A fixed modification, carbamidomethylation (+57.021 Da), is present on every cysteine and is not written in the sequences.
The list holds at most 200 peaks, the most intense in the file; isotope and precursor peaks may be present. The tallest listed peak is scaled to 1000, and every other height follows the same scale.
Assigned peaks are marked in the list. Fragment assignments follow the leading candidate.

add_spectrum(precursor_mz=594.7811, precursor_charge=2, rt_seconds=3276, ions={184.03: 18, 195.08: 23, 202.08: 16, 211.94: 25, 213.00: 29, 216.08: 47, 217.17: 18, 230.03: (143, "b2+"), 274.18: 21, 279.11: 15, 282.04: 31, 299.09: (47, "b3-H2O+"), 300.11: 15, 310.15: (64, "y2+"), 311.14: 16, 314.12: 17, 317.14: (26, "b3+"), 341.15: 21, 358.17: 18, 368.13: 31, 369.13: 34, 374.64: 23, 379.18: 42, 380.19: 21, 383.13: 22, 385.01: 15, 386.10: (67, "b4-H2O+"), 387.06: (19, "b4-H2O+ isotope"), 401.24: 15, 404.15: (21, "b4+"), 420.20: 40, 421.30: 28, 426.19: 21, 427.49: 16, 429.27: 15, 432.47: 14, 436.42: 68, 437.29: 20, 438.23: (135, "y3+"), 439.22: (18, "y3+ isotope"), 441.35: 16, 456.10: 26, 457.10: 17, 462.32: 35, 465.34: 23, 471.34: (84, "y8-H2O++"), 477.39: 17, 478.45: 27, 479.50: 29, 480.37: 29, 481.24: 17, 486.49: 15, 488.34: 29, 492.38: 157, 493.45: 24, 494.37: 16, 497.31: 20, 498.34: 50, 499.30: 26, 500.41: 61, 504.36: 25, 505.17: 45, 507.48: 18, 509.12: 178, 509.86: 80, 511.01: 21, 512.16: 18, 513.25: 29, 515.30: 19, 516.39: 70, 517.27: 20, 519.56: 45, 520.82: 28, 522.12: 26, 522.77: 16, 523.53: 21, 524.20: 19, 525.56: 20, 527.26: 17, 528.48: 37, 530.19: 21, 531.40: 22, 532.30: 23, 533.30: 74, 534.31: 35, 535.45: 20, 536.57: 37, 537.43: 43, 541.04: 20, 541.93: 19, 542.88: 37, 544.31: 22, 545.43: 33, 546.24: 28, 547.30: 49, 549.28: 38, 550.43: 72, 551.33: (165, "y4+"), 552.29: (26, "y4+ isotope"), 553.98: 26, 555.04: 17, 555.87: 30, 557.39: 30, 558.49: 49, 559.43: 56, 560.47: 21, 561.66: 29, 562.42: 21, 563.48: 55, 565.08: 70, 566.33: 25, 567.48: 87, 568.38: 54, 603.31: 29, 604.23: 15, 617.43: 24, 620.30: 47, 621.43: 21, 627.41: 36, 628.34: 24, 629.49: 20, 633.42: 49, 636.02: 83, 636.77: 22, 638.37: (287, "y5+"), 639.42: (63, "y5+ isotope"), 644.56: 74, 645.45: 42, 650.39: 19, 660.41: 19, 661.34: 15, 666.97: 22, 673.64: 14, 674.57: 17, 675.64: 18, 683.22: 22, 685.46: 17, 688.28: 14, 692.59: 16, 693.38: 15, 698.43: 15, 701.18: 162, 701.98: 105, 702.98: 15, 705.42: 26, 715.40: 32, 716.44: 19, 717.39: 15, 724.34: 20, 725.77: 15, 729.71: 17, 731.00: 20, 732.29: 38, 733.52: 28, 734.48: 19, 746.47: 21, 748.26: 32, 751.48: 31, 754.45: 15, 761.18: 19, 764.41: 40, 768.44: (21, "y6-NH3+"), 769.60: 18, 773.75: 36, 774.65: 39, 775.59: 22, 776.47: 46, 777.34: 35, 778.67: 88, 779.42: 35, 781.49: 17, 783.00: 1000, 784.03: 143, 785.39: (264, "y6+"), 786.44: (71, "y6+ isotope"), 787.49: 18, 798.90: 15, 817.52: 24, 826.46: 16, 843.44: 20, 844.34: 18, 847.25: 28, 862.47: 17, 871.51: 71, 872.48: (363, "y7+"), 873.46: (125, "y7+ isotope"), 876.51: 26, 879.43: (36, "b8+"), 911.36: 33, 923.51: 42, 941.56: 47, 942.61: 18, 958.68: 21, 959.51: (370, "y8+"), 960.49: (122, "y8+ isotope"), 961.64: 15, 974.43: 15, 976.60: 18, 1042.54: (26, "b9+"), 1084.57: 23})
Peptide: NDSSFSIQYK [99%]
Modified residues: none
Chemical formula: C52H77N13O19
Precursor mass error: +1.5 ppm
Intensity explained: 28%
Cleavages seen: 8 of 9
Source protein: Chromosome partition protein Smc (p115, Q5ZZM9)
Position in protein: 567-576
Species: Mesomycoplasma hyopneumoniae
Observed mass: 1187.548 Da

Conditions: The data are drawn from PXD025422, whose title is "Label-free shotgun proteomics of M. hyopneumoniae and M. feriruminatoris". Species in the dataset: Mesomycoplasma hyopneumoniae 232 and Mycoplasma feriruminatoris. Sample details: strain: 232; material: cells; medium: Hayflick medium without glucose with 0.5% sodium pyruvate; time: 48 h growth. Cleavage enzyme: trypsin. Recorded with CID fragmentation (instrument: LTQ Orbitrap Velos). Expect fragment mass errors of up to 0.5 m/z.